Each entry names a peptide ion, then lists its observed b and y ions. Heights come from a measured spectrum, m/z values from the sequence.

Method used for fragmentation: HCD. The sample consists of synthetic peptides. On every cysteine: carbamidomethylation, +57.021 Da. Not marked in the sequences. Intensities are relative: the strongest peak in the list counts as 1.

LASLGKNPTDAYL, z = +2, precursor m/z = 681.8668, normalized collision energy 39
[132.102] 0.20 <y1>
[185.128] 1.00 <b2>
[272.160] 0.51 <b3>
[295.165] 0.47 <y2>
[385.245] 0.04 <b4>
[442.266] 0.04 <b5>
[570.361] 0.05 <b6>
[679.330] 0.09 <y6>
[684.404] 0.13 <b7>
[978.489] 0.02 <y9>
[997.531] 0.06 <b10>
[1068.568] 0.07 <b11>

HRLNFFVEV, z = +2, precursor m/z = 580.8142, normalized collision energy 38
[118.086] 0.33 <y1>
[261.151] 0.14 <b4^2>
[334.685] 0.63 <b5^2>
[408.219] 0.26 <b6^2>
[521.294] 0.35 <b4>
[522.275] 0.14 <b8^2>
[668.363] 0.93 <b5>
[815.431] 1.00 <b6>
[914.500] 0.20 <b7>

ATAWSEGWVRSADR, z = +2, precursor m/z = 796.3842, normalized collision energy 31
[173.092] 0.06 <b2>
[175.119] 1.00 <y1>
[244.129] 0.05 <b3>
[290.146] 0.04 <y2>
[361.183] 0.03 <y3>
[430.208] 0.09 <b4>
[445.236] 0.02 <y7^2>
[448.215] 0.18 <y4>
[473.746] 0.61 <y8^2>
[517.241] 0.04 <b5>
[538.268] 0.03 <y9^2>
[581.784] 0.06 <y10^2>
[604.316] 0.02 <y5>
[646.283] 0.10 <b6>
[674.823] 0.11 <y11^2>
[703.385] 0.03 <y6>
[710.342] 0.13 <y12^2>
[760.866] 0.05 <y13^2>
[946.485] 0.05 <y8>
[988.452] 0.06 <b9>
[1144.553] 0.11 <b10>
[1162.560] 0.03 <y10>
[1231.585] 0.02 <b11>
[1302.623] 0.03 <b12>
[1417.650] 0.66 <b13>

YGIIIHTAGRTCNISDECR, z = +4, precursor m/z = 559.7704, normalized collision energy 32
[175.119] 0.07 <y1>
[221.092] 0.14 <b2>
[334.176] 0.06 <b3>
[335.150] 0.17 <y2>
[447.260] 0.03 <b4>
[464.192] 0.20 <y3>
[553.287] 0.01 <b15^3>
[559.579] 0.49 <y14^3>
[579.219] 0.08 <y4>
[597.274] 0.18 <y15^3>
[634.969] 0.17 <y16^3>
[655.782] 0.02 <y10^2>
[666.251] 0.20 <y5>
[672.348] 0.01 <b12^2>
[672.663] 0.12 <y17^3>
[684.293] 0.12 <y11^2>
[691.670] 0.50 <y18^3>
[719.812] 0.37 <y12^2>
[729.370] 0.05 <b13^2>
[770.336] 1.00 <y13^2>
[779.335] 0.03 <y6>
[838.865] 1.00 <y14^2>
[895.407] 0.43 <y15^2>
[951.949] 0.12 <y16^2>
[1154.457] 0.02 <y9>

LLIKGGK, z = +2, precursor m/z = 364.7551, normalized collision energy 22
[147.113] 0.08 <y1>
[204.134] 0.01 <y2>
[227.175] 0.37 <b2>
[251.671] 0.01 <y5^2>
[261.156] 0.11 <y3>
[308.213] 0.22 <y6^2>
[340.259] 0.01 <b3>
[389.251] 0.24 <y4>
[502.335] 1.00 <y5>
[582.397] 0.01 <b6>
[615.419] 0.38 <y6>

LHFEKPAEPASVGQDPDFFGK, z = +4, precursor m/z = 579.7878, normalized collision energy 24
[147.113] 0.08 <y1>
[204.134] 0.09 <y2>
[251.150] 0.21 <b2>
[351.203] 0.10 <y3>
[355.679] 0.62 <y6^2>
[398.219] 0.04 <b3>
[413.193] 0.09 <y7^2>
[455.238] 0.06 <b13^3>
[498.271] 0.11 <y4>
[505.733] 0.04 <y9^2>
[536.267] 0.14 <b15^3>
[560.793] 0.20 <b10^2>
[604.309] 0.68 <b11^2>
[613.298] 0.07 <y5>
[653.843] 0.46 <b12^2>
[655.356] 0.14 <b5>
[682.354] 0.25 <b13^2>
[710.351] 1.00 <y6>
[746.383] 0.20 <b14^2>
[803.897] 0.18 <b15^2>
[825.378] 0.39 <y7>
[831.394] 0.07 <y16^2>
[952.489] 0.06 <b8>
[1010.458] 0.06 <y9>

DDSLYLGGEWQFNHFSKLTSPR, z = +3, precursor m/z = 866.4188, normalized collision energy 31
[175.119] 0.08 <y1>
[231.061] 0.14 <b2>
[272.172] 0.07 <y2>
[318.093] 0.33 <b3>
[359.204] 0.07 <y3>
[431.177] 0.16 <b4>
[460.251] 0.06 <y4>
[536.799] 0.03 <y9^2>
[573.336] 0.03 <y5>
[594.241] 0.10 <b5>
[667.354] 0.07 <y11^2>
[701.430] 0.04 <y6>
[707.325] 0.03 <b6>
[731.383] 0.06 <y12^2>
[788.462] 0.17 <y7>
[824.423] 0.15 <y13^2>
[888.944] 0.06 <y14^2>
[917.455] 0.26 <y15^2>
[935.531] 0.09 <y8>
[945.966] 1.00 <y16^2>
[1002.508] 0.70 <y17^2>
[1072.590] 0.17 <y9>
[1084.040] 0.45 <y18^2>
[1140.582] 0.07 <y19^2>
[1184.098] 0.04 <y20^2>
[1186.633] 0.08 <y10>
[1333.701] 0.07 <y11>

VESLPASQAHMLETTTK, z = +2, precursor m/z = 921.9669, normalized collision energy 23
[229.118] 0.04 <b2>
[316.150] 0.22 <b3>
[429.234] 0.06 <b4>
[450.256] 0.13 <y4>
[707.853] 1.00 <y13^2>
[764.395] 0.05 <y14^2>
[807.911] 0.45 <y15^2>
[872.433] 0.06 <y16^2>
[960.482] 0.15 <y8>
[1031.519] 0.08 <y9>
[1246.610] 0.08 <y11>
[1393.678] 0.04 <b13>
[1414.699] 0.61 <y13>

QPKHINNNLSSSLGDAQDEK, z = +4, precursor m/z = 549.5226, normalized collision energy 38
[147.113] 0.25 <y1>
[226.119] 0.08 <b2>
[240.138] 0.07 <b6^3>
[276.155] 0.33 <y2>
[391.182] 0.33 <y3>
[473.746] 0.10 <b8^2>
[519.241] 0.19 <y4>
[530.288] 0.02 <b9^2>
[590.278] 0.53 <y5>
[705.305] 0.20 <y6>
[762.326] 1.00 <y7>
[875.411] 0.04 <y8>
[1049.475] 0.02 <y10>

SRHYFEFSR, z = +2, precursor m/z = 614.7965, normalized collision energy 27
[175.119] 0.52 <y1>
[244.140] 0.48 <b2>
[409.219] 0.41 <y3>
[484.225] 0.13 <b7^2>
[493.230] 0.29 <y7^2>
[571.281] 0.23 <y8^2>
[685.330] 0.21 <y5>
[820.374] 0.46 <b6>
[848.394] 0.27 <y6>
[967.442] 0.16 <b7>
[985.453] 1.00 <y7>
[1054.474] 0.21 <b8>

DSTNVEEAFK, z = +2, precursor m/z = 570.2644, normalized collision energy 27
[147.113] 0.32 <y1>
[203.066] 0.30 <b2>
[294.181] 0.26 <y2>
[365.218] 0.24 <y3>
[418.157] 0.12 <b4>
[418.711] 0.09 <y7^2>
[469.235] 0.27 <y8^2>
[494.261] 0.35 <y4>
[517.225] 0.16 <b5>
[623.304] 1.00 <y5>
[722.372] 0.63 <y6>
[836.415] 0.72 <y7>
[937.463] 0.50 <y8>

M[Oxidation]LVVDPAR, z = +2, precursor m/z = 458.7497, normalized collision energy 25
[175.119] 0.04 <y1>
[261.127] 0.55 <b2>
[328.690] 0.01 <y6^2>
[343.209] 0.78 <y3>
[360.195] 0.61 <b3>
[458.236] 0.28 <y4>
[557.304] 0.92 <y5>
[574.291] 0.03 <b5>
[656.373] 1.00 <y6>
[769.457] 0.12 <y7>

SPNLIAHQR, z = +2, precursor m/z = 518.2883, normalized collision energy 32
[175.119] 0.09 <y1>
[185.092] 0.21 <b2>
[256.140] 0.01 <y4^2>
[299.135] 0.23 <b3>
[303.178] 0.12 <y2>
[312.682] 0.03 <y5^2>
[367.203] 0.03 <b7^2>
[369.224] 0.05 <y6^2>
[412.219] 0.31 <b4>
[426.246] 0.11 <y7^2>
[431.233] 0.01 <b8^2>
[440.236] 0.25 <y3>
[474.772] 0.41 <y8^2>
[511.274] 1.00 <y4>
[525.303] 0.06 <b5>
[596.340] 0.03 <b6>
[624.358] 0.94 <y5>
[733.399] 0.02 <b7>
[737.442] 0.39 <y6>
[851.485] 0.38 <y7>
[861.458] 0.02 <b8>
[948.537] 0.01 <y8>